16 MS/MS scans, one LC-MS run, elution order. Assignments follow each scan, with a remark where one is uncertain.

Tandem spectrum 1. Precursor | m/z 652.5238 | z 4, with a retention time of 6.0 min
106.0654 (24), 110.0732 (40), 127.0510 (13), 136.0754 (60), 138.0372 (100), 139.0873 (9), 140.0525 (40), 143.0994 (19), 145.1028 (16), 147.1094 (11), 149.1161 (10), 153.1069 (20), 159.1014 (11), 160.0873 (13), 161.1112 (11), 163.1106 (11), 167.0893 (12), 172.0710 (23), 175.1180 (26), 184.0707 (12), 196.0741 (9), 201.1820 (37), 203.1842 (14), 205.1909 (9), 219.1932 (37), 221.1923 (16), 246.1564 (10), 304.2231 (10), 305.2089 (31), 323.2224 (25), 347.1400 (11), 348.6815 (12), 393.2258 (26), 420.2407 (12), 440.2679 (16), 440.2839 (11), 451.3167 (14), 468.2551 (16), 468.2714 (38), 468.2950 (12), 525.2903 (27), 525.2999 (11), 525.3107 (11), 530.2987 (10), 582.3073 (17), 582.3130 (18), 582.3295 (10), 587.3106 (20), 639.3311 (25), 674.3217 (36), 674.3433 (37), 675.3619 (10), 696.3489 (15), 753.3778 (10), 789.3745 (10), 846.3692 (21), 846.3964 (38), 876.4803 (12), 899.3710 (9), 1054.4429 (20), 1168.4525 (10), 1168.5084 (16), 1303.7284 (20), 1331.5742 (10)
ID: unknown

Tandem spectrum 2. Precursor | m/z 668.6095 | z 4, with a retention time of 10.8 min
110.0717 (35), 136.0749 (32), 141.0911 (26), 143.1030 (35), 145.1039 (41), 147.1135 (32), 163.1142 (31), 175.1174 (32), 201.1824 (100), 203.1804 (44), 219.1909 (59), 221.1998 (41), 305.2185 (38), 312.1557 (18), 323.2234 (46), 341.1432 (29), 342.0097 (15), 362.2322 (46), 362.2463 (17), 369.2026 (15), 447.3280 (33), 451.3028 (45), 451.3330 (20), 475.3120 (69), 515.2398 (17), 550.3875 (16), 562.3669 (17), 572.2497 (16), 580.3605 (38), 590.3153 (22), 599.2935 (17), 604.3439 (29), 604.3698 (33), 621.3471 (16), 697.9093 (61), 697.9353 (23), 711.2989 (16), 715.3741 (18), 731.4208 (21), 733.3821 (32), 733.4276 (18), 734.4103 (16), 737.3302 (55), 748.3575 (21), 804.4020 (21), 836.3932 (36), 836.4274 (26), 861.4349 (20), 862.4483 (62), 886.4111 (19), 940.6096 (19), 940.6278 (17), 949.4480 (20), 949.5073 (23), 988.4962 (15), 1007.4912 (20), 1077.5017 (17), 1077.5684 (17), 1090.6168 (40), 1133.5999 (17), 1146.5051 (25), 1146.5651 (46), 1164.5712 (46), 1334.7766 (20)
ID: (itraq8)-GIEEESGASLPGGQDGK(itraq8)K(itraq8)
Confidence: 0.60
Lower-ranked matches: something else (0.40)
Assignments:
110.0717 35 unknown
136.0749 32 unknown
141.0911 26 unknown
143.1030 35 unknown
145.1039 41 unknown
147.1135 32 unknown
163.1142 31 unknown
175.1174 32 unknown
201.1824 100 unknown
203.1804 44 unknown
219.1909 59 unknown
221.1998 41 unknown
305.2185 38 unknown
312.1557 18 unknown
323.2234 46 unknown
341.1432 29 unknown
342.0097 15 unknown
362.2322 46 b1
362.2463 17 unknown
369.2026 15 unknown
447.3280 33 a2
451.3028 45 unknown
451.3330 20 unknown
475.3120 69 b2
515.2398 17 unknown
550.3875 16 unknown
562.3669 17 unknown
572.2497 16 unknown
580.3605 38 unknown
590.3153 22 unknown
599.2935 17 unknown
604.3439 29 unknown
604.3698 33 b3
621.3471 16 unknown
697.9093 61 y8^2+
697.9353 23 unknown
711.2989 16 unknown
715.3741 18 unknown
731.4208 21 unknown
733.3821 32 unknown
733.4276 18 unknown
734.4103 16 unknown
737.3302 55 unknown
748.3575 21 unknown
804.4020 21 unknown
836.3932 36 unknown
836.4274 26 unknown
861.4349 20 unknown
862.4483 62 b5
886.4111 19 unknown
940.6096 19 unknown
940.6278 17 y3
949.4480 20 unknown
949.5073 23 unknown
988.4962 15 b7-H2O
1007.4912 20 unknown
1077.5017 17 unknown
1077.5684 17 unknown
1090.6168 40 unknown
1133.5999 17 unknown
1146.5051 25 unknown
1146.5651 46 b9-H2O
1164.5712 46 b9
1334.7766 20 unknown

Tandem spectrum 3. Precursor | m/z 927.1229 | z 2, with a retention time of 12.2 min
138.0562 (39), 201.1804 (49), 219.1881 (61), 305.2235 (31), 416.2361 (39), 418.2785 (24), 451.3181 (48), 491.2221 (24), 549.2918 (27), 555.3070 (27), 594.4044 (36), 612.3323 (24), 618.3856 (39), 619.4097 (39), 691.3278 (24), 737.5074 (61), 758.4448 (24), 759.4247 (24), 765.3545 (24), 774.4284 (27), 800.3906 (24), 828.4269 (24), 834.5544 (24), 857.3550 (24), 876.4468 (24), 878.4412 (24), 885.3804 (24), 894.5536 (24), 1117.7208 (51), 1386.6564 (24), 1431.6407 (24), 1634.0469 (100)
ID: unidentified

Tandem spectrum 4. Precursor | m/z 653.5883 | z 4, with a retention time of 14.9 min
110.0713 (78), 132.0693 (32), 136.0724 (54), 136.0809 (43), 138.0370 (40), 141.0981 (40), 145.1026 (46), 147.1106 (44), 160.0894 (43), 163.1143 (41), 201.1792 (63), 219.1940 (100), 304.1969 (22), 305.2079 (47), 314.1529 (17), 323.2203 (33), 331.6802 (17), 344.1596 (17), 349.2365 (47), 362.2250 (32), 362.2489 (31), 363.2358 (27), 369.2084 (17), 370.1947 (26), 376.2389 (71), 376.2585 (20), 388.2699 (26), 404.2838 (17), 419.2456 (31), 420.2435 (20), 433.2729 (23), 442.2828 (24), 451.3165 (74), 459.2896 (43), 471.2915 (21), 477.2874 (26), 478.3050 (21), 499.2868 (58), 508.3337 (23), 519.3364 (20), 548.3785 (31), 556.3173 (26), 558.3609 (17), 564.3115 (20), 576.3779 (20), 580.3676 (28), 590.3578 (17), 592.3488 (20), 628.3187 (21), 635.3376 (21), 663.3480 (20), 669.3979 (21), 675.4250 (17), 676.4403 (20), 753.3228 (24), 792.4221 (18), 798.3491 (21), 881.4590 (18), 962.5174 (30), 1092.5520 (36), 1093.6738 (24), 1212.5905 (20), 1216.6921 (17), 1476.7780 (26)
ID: none found

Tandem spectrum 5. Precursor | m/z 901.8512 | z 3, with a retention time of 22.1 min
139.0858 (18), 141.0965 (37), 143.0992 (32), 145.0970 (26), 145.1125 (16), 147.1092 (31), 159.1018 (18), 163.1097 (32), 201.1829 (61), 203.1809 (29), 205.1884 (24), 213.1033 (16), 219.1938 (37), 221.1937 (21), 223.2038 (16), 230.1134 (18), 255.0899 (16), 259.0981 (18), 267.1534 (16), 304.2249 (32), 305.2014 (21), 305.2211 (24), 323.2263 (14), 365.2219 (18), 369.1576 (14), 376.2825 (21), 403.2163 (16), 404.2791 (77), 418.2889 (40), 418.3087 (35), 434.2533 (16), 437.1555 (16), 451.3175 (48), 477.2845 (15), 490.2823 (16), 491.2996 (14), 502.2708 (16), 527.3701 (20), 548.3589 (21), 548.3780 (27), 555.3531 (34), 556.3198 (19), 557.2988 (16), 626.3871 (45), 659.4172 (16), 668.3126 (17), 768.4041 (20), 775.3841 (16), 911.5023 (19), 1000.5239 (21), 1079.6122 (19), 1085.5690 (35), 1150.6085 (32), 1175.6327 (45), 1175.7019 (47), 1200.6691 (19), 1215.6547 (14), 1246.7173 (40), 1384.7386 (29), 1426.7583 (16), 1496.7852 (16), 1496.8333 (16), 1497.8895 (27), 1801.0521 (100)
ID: (itraq8)-VPPAVNQVELHPQWQQPK(itraq8)
Confidence: 0.15
Lower-ranked matches: (itraq8)-LNQLWVGGAPERFARRPK(itraq8) (0.10); something else (0.75)
Assignments for the leading candidate:
139.0858 18 unknown
141.0965 37 unknown
143.0992 32 unknown
145.0970 26 unknown
145.1125 16 unknown
147.1092 31 unknown
159.1018 18 unknown
163.1097 32 unknown
201.1829 61 unknown
203.1809 29 unknown
205.1884 24 unknown
213.1033 16 unknown
219.1938 37 unknown
221.1937 21 unknown
223.2038 16 unknown
230.1134 18 unknown
255.0899 16 unknown
259.0981 18 unknown
267.1534 16 unknown
304.2249 32 unknown
305.2014 21 unknown
305.2211 24 unknown
323.2263 14 unknown
365.2219 18 unknown
369.1576 14 unknown
376.2825 21 a1
403.2163 16 unknown
404.2791 77 b1
418.2889 40 unknown
418.3087 35 unknown
434.2533 16 unknown
437.1555 16 unknown
451.3175 48 y1
477.2845 15 unknown
490.2823 16 unknown
491.2996 14 unknown
502.2708 16 unknown
527.3701 20 unknown
548.3589 21 unknown
548.3780 27 y2
555.3531 34 unknown
556.3198 19 unknown
557.2988 16 unknown
626.3871 45 unknown
659.4172 16 unknown
668.3126 17 unknown
768.4041 20 unknown
775.3841 16 unknown
911.5023 19 y12^2+
1000.5239 21 unknown
1079.6122 19 unknown
1085.5690 35 unknown
1150.6085 32 y17^2+
1175.6327 45 unknown
1175.7019 47 unknown
1200.6691 19 unknown
1215.6547 14 y7
1246.7173 40 unknown
1384.7386 29 unknown
1426.7583 16 unknown
1496.7852 16 unknown
1496.8333 16 unknown
1497.8895 27 unknown
1801.0521 100 unknown

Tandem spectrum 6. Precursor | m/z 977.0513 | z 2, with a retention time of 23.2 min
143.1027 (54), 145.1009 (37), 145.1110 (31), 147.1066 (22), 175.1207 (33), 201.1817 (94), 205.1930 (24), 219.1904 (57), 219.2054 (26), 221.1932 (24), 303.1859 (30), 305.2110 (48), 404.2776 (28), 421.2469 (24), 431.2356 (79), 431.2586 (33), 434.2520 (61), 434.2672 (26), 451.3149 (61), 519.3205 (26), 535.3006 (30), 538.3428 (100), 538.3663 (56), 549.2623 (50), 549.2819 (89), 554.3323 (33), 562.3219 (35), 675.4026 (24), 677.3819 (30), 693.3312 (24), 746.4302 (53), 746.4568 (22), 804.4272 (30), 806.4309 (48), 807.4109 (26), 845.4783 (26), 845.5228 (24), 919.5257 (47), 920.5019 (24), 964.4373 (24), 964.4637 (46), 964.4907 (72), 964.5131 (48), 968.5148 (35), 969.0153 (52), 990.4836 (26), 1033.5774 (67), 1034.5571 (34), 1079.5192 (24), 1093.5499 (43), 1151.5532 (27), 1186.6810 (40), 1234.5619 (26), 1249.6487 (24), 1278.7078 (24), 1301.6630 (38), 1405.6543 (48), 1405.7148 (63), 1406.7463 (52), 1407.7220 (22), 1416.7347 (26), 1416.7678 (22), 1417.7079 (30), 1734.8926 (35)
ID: unassigned

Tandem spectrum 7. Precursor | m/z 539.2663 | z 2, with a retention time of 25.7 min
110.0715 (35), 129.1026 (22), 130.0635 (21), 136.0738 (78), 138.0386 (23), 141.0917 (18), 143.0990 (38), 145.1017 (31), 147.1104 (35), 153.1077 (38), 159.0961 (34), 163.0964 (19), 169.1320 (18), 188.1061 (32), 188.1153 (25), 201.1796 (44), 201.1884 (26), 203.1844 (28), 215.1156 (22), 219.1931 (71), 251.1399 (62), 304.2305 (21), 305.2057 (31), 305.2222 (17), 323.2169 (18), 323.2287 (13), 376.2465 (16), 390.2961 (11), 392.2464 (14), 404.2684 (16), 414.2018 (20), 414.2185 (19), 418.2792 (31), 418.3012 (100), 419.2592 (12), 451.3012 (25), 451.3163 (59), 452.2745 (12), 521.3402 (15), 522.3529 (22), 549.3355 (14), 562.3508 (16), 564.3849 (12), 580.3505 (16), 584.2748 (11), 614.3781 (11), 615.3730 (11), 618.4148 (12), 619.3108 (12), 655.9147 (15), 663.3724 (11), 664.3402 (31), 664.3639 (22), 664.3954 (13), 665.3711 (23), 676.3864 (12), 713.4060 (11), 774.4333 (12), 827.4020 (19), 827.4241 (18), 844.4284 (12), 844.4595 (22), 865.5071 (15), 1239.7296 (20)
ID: none found

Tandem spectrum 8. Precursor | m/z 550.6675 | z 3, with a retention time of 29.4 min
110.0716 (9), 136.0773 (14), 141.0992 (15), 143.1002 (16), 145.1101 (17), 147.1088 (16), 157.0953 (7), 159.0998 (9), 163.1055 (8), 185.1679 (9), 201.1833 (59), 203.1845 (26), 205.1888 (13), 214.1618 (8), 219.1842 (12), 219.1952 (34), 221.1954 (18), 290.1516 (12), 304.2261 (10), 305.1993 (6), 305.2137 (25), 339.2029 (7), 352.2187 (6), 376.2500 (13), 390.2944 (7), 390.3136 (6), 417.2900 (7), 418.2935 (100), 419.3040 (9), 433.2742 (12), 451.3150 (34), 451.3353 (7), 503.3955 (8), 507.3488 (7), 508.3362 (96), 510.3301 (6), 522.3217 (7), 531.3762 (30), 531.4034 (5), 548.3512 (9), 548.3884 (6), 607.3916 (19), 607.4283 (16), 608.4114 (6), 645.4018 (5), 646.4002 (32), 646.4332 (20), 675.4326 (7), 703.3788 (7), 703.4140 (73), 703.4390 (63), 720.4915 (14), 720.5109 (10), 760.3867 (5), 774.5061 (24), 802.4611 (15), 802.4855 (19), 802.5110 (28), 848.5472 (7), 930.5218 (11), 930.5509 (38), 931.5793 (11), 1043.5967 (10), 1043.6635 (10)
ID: no reliable match

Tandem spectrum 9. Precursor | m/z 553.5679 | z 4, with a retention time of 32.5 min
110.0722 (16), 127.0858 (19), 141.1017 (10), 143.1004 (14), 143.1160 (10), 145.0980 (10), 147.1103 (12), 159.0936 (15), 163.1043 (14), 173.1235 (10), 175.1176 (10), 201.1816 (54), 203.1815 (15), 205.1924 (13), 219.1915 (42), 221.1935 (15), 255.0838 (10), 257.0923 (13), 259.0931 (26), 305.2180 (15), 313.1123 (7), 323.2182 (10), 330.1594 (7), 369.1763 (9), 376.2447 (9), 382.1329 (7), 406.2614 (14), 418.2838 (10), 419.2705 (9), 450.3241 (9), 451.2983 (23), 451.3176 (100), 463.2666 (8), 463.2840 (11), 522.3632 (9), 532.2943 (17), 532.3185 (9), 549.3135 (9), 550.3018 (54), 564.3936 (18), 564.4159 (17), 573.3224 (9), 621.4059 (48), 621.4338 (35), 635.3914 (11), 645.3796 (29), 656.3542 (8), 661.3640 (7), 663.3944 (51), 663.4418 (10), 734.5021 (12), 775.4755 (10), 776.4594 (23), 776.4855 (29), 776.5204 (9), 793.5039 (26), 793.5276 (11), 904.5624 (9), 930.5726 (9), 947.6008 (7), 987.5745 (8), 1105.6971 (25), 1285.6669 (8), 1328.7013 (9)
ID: unknown

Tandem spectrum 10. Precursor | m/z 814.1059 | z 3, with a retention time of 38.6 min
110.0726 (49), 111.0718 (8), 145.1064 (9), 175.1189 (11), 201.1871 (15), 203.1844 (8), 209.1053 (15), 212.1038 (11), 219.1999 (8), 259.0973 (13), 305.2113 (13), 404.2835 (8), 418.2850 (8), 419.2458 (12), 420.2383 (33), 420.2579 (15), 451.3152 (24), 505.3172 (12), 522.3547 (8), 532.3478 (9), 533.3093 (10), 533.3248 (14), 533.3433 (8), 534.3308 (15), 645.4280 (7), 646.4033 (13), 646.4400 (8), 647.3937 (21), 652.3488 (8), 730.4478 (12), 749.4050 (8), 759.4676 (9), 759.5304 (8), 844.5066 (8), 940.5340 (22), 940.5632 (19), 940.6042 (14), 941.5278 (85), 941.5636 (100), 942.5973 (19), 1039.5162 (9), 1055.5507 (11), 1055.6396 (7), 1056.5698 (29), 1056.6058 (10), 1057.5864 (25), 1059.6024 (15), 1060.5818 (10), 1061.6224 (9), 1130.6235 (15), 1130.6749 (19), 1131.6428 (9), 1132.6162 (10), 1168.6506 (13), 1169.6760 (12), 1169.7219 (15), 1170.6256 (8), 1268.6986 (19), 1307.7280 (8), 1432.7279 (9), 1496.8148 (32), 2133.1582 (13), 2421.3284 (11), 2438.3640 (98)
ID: no confident match

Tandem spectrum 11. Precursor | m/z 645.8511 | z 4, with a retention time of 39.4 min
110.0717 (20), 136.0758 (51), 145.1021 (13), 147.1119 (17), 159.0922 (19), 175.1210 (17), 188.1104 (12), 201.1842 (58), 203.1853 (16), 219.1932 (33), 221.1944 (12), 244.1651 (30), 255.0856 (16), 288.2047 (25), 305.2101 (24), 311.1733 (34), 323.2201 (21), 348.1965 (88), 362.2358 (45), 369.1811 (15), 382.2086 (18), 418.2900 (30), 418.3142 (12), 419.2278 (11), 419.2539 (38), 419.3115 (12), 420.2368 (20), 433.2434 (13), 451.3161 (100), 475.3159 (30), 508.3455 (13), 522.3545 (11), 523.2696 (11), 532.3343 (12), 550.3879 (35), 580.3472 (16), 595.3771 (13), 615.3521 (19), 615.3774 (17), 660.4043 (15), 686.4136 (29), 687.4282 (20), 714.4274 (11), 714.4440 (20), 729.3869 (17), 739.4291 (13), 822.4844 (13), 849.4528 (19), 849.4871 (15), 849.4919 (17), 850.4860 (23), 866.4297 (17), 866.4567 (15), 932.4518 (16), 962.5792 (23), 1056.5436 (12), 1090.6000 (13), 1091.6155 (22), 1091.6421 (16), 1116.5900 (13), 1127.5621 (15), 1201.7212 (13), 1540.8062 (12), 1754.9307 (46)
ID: (itraq8)-GPVGVILFNHSDVDFEVK(itraq8)
Confidence: 0.90
PTMs: an iTRAQ 8-plex tag on the N-terminus and an iTRAQ 8-plex tag on K18; Bonds covered: 7 of 17; Stretches of unproven order: P2-G4, I6-N9, H10-D14, F15-E16
Assignments:
110.0717 20 imm(H)
136.0758 51 unknown
145.1021 13 unknown
147.1119 17 unknown
159.0922 19 unknown
175.1210 17 unknown
188.1104 12 unknown
201.1842 58 unknown
203.1853 16 unknown
219.1932 33 unknown
221.1944 12 unknown
244.1651 30 unknown
255.0856 16 unknown
288.2047 25 unknown
305.2101 24 tag ion
311.1733 34 unknown
323.2201 21 unknown
348.1965 88 unknown
362.2358 45 b1
369.1811 15 unknown
382.2086 18 unknown
418.2900 30 unknown
418.3142 12 unknown
419.2278 11 unknown
419.2539 38 unknown
419.3115 12 unknown
420.2368 20 unknown
433.2434 13 unknown
451.3161 100 y1
475.3159 30 unknown
508.3455 13 unknown
522.3545 11 unknown
523.2696 11 unknown
532.3343 12 unknown
550.3879 35 y2
580.3472 16 unknown
595.3771 13 unknown
615.3521 19 unknown
615.3774 17 b4
660.4043 15 unknown
686.4136 29 unknown
687.4282 20 unknown
714.4274 11 unknown
714.4440 20 b5
729.3869 17 unknown
739.4291 13 unknown
822.4844 13 unknown
849.4528 19 unknown
849.4871 15 unknown
849.4919 17 unknown
850.4860 23 unknown
866.4297 17 unknown
866.4567 15 unknown
932.4518 16 unknown
962.5792 23 unknown
1056.5436 12 b17-H2O^2+
1090.6000 13 unknown
1091.6155 22 unknown
1091.6421 16 unknown
1116.5900 13 unknown
1127.5621 15 unknown
1201.7212 13 b9
1540.8062 12 unknown
1754.9307 46 b14

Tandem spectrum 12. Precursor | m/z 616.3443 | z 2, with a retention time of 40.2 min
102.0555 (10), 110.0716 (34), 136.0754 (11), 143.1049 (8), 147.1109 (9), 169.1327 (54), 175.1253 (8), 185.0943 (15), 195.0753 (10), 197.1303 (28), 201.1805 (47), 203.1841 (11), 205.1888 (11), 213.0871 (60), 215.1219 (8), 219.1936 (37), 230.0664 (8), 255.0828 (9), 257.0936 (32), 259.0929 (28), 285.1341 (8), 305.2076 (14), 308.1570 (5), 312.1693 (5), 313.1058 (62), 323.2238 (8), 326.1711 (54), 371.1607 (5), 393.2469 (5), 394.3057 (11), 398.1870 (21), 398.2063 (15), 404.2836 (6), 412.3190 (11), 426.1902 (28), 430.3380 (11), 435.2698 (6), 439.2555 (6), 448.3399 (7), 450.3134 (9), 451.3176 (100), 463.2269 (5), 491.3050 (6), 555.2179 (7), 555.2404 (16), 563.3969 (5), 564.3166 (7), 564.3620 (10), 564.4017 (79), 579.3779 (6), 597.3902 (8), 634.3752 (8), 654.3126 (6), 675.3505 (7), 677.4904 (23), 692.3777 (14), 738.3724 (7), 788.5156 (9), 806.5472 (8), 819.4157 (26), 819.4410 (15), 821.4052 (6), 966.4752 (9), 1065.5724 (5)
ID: unidentified

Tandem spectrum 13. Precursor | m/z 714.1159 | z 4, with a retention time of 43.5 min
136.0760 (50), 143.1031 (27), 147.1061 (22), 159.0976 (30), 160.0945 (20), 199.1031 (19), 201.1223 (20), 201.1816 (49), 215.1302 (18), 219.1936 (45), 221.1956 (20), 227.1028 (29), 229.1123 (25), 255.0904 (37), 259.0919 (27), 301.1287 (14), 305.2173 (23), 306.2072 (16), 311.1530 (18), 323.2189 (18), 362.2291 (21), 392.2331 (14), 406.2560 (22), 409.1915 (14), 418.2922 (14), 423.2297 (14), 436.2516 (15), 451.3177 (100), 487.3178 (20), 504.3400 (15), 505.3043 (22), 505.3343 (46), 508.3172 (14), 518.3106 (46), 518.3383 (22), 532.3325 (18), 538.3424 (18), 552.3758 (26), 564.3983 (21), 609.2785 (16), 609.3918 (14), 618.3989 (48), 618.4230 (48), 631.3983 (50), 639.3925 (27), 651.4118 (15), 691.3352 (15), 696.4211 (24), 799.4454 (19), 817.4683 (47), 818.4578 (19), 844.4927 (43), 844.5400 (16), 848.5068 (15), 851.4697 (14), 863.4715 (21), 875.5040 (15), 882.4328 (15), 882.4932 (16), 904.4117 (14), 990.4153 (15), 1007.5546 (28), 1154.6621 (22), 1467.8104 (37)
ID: (itraq8)-SLLPEYFPGSSFDNLGDASTK(itraq8)
Confidence: 0.90
PTMs: an iTRAQ 8-plex tag on the N-terminus and an iTRAQ 8-plex tag on K21; Bonds covered: 9 of 20; Stretches of unproven order: S1-L2, P4-E5, P8-L15, G16-A18
Assignments:
136.0760 50 imm(Y)
143.1031 27 unknown
147.1061 22 unknown
159.0976 30 unknown
160.0945 20 unknown
199.1031 19 unknown
201.1223 20 unknown
201.1816 49 unknown
215.1302 18 unknown
219.1936 45 unknown
221.1956 20 unknown
227.1028 29 unknown
229.1123 25 unknown
255.0904 37 unknown
259.0919 27 unknown
301.1287 14 unknown
305.2173 23 tag ion
306.2072 16 unknown
311.1530 18 unknown
323.2189 18 unknown
362.2291 21 unknown
392.2331 14 unknown
406.2560 22 unknown
409.1915 14 unknown
418.2922 14 unknown
423.2297 14 unknown
436.2516 15 unknown
451.3177 100 y1
487.3178 20 b2-H2O
504.3400 15 unknown
505.3043 22 unknown
505.3343 46 b2
508.3172 14 unknown
518.3106 46 unknown
518.3383 22 unknown
532.3325 18 unknown
538.3424 18 unknown
552.3758 26 y2
564.3983 21 unknown
609.2785 16 unknown
609.3918 14 unknown
618.3989 48 unknown
618.4230 48 b3
631.3983 50 unknown
639.3925 27 y3
651.4118 15 unknown
691.3352 15 unknown
696.4211 24 unknown
799.4454 19 unknown
817.4683 47 unknown
818.4578 19 unknown
844.4927 43 b5
844.5400 16 unknown
848.5068 15 unknown
851.4697 14 unknown
863.4715 21 unknown
875.5040 15 unknown
882.4328 15 unknown
882.4932 16 y6
904.4117 14 unknown
990.4153 15 unknown
1007.5546 28 b6
1154.6621 22 b7
1467.8104 37 unknown

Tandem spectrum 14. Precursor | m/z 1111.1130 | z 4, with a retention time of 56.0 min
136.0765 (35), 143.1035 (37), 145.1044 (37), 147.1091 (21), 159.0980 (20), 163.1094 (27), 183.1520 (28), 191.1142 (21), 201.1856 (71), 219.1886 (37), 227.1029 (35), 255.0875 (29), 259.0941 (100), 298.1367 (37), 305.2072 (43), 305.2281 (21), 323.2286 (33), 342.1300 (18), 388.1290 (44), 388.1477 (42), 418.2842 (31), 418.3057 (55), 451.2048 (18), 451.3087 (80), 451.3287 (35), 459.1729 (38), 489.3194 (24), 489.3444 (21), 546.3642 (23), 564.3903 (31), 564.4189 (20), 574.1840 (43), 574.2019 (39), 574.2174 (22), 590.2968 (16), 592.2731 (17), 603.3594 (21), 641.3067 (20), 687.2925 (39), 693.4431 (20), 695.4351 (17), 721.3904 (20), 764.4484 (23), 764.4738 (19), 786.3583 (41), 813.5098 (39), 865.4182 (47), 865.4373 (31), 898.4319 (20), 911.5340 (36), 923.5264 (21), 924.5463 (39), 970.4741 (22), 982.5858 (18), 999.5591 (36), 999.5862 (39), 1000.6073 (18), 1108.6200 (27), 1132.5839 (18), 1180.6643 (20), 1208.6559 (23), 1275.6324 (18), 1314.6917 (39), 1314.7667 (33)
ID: none found

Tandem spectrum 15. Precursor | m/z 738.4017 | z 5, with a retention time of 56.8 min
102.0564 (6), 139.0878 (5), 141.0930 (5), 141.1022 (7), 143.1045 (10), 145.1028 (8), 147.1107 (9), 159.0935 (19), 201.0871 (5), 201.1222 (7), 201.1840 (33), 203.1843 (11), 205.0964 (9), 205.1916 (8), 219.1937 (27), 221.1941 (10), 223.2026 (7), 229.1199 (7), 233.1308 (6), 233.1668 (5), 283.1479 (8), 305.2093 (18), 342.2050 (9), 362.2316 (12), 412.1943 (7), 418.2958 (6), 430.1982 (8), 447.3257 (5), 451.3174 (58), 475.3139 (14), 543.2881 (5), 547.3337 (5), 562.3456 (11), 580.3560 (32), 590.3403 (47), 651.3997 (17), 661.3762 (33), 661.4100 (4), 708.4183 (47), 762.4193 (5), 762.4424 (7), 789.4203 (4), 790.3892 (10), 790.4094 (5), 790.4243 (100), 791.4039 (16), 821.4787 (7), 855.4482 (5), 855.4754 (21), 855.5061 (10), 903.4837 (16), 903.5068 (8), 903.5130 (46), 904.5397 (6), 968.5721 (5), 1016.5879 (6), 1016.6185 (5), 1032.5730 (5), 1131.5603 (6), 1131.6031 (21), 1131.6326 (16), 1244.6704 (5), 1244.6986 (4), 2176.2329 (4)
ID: no reliable match

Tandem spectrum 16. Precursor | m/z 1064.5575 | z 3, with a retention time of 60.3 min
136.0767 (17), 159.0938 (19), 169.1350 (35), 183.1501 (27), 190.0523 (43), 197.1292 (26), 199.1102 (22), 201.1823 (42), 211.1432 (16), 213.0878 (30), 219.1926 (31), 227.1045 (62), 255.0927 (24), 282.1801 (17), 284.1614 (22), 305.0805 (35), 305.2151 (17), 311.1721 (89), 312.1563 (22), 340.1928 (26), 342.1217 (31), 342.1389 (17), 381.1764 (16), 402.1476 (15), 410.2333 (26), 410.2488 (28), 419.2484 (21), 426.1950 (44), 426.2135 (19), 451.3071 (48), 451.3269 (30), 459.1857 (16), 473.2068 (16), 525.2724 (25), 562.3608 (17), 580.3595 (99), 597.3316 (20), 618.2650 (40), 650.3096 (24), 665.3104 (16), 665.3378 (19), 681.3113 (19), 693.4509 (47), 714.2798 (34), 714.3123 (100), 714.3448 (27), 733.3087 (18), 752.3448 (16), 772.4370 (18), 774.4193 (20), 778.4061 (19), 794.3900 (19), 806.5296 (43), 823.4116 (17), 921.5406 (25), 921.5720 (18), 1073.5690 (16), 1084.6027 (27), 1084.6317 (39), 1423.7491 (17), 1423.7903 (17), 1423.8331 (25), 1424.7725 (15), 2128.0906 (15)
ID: (ac)-M(ox)DPVNVWGNTPLATVDPEIYDLIEK(itraq8)
Confidence: 0.90
PTMs: acetylation on the N-terminus, oxidation on M1 and an iTRAQ 8-plex tag on K25; Bonds covered: 10 of 24; Stretches of unproven order: P3-V6, W7-D16, P17-I19
Assignments:
136.0767 17 imm(Y)
159.0938 19 imm(W)
169.1350 35 unknown
183.1501 27 unknown
190.0523 43 b1
197.1292 26 unknown
199.1102 22 unknown
201.1823 42 unknown
211.1432 16 unknown
213.0878 30 unknown
219.1926 31 unknown
227.1045 62 unknown
255.0927 24 unknown
282.1801 17 PLA internal
284.1614 22 unknown
305.0805 35 b2
305.2151 17 tag ion
311.1721 89 PVN internal
312.1563 22 DPV internal
340.1928 26 unknown
342.1217 31 unknown
342.1389 17 unknown
381.1764 16 unknown
402.1476 15 unknown
410.2333 26 unknown
410.2488 28 unknown
419.2484 21 unknown
426.1950 44 DPVN internal
426.2135 19 unknown
451.3071 48 unknown
451.3269 30 y1
459.1857 16 unknown
473.2068 16 unknown
525.2724 25 unknown
562.3608 17 y2-H2O
580.3595 99 y2
597.3316 20 unknown
618.2650 40 unknown
650.3096 24 unknown
665.3104 16 unknown
665.3378 19 unknown
681.3113 19 unknown
693.4509 47 y3
714.2798 34 unknown
714.3123 100 b6
714.3448 27 unknown
733.3087 18 unknown
752.3448 16 unknown
772.4370 18 unknown
774.4193 20 unknown
778.4061 19 unknown
794.3900 19 unknown
806.5296 43 y4
823.4116 17 unknown
921.5406 25 y5
921.5720 18 unknown
1073.5690 16 unknown
1084.6027 27 unknown
1084.6317 39 y6
1423.7491 17 unknown
1423.7903 17 y9
1423.8331 25 unknown
1424.7725 15 unknown
2128.0906 15 unknown

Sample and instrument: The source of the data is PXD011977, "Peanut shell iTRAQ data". The origin of the sample is Arachis hypogaea. Conditions of this sample: run type: fraction series; material: shell; extract: high-pH reversed-phase peptide fraction; itraq channels: mixed treatment conditions. Peptides were produced with trypsin as the protease. For these measurements the instrument was TripleTOF 5600.